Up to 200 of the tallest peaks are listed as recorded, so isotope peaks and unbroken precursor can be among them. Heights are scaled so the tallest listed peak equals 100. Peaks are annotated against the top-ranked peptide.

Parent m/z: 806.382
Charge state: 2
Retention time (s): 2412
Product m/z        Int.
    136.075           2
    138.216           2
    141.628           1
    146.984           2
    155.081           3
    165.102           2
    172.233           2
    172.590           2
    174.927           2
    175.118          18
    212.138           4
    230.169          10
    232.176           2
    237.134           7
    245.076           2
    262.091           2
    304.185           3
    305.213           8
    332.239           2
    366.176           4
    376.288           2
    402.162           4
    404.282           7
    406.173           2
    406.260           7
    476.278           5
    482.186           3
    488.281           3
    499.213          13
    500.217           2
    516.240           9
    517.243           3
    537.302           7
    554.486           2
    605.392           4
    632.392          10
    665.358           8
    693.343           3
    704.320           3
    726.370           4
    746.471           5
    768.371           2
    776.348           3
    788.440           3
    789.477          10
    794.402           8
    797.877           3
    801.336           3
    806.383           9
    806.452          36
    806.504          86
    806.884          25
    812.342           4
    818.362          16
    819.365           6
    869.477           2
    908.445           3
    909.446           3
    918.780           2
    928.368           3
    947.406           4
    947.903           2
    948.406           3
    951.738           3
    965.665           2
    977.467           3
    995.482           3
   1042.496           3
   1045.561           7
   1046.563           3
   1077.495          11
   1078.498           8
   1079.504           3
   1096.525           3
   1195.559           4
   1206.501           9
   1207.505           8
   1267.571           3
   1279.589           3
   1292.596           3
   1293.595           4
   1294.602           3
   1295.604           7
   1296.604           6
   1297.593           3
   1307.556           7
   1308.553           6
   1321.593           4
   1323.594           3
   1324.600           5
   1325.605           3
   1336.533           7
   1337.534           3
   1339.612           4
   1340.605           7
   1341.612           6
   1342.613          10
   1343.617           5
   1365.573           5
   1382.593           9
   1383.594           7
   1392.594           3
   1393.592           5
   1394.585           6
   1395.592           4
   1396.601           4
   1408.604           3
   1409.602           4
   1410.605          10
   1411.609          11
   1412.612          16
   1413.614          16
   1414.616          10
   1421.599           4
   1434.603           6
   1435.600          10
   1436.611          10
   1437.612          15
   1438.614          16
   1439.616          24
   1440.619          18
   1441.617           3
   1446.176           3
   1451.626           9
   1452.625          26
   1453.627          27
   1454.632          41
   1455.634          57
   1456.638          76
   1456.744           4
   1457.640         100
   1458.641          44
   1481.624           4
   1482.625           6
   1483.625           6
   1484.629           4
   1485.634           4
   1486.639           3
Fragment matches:
m/z 245.076: y2-H2O
m/z 305.213: tag ion
m/z 402.162: y3-NH3
m/z 406.260: b1
m/z 499.213: y4-NH3
m/z 500.217: y4-NH3 M+1
m/z 516.240: y4
m/z 517.243: y4 M+1
m/z 537.302: b2
m/z 665.358: b3
m/z 704.320: y6
m/z 794.402: b4
m/z 797.877: precursor-NH3++
m/z 801.336: y7-NH3
m/z 806.383: precursor++
m/z 818.362: y7
m/z 819.365: y7 M+1
m/z 908.445: b5
m/z 909.446: b5 M+1
m/z 947.406: y8
m/z 948.406: y8 M+1
m/z 977.467: b6-H2O
m/z 995.482: b6
m/z 1096.525: b7
m/z 1206.501: y10
m/z 1207.505: y10 M+1
Ranking:
1) [TMTpro]-TMQENSTPRED, 90%
Modifications: a TMTpro tag on the N-terminus
Formula: C58[13C]7H107N17[15N]2O26S
Monoisotopic mass: 1610.7531 Da
Explained intensity: 12%
Cleavages seen: 7 of 10
Protein: Complement C1s subcomponent (C1S, P09871)
Organism: Homo sapiens
Order not shown by the fragments: P8-D11

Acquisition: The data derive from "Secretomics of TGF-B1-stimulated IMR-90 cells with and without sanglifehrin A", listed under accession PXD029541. Taxonomy: Homo sapiens. Sample conditions: strain: IMR-90; material: lung fibroblast culture supernatant (secretome); method: TMT multiplexed, Orbitrap Fusion Lumos; extract: tryptic peptides. The proteins had been digested by trypsin.